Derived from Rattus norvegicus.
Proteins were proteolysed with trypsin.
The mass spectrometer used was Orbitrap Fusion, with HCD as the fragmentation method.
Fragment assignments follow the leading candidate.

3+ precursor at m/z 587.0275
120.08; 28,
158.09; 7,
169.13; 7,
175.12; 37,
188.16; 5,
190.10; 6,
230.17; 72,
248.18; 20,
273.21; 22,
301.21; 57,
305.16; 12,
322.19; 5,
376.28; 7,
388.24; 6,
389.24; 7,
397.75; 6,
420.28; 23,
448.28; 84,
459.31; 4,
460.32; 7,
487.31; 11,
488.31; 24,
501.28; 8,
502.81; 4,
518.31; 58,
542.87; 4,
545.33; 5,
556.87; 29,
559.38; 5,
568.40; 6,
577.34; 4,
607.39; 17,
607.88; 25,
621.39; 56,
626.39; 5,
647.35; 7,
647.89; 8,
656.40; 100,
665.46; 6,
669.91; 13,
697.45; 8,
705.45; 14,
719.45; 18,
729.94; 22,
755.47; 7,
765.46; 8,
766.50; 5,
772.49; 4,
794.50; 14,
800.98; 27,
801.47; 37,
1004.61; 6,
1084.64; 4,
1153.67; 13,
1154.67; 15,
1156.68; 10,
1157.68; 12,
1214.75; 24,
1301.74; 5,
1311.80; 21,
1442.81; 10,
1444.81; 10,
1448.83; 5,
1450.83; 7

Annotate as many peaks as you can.
120.08: imm(F)
158.09: y1-NH3
175.12: y1
230.17: whole tag
273.21: a1
301.21: b1
305.16: y2-NH3
322.19: y2
420.28: a2
448.28: b2
459.31: int. K[+229.1629]E-CO
487.31: int. K[+229.1629]E
501.28: y4-NH3
502.81: y6++
518.31: y4
545.33: b3
556.87: b6++
568.40: int. PLK[+229.1629]
607.88: y8++
621.39: b7++
647.35: y5
647.89: y9-NH3++
656.40: y9++
665.46: int. PPLK[+229.1629]
669.91: b8++
697.45: int. PLK[+229.1629]E
719.45: b9++
729.94: y10++
755.47: b5
794.50: int. PPLK[+229.1629]E
1004.61: y6
1214.75: y8
1311.80: y9

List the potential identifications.
[+229.1629]-AFPPLK[+229.1629]EPVFR, 99%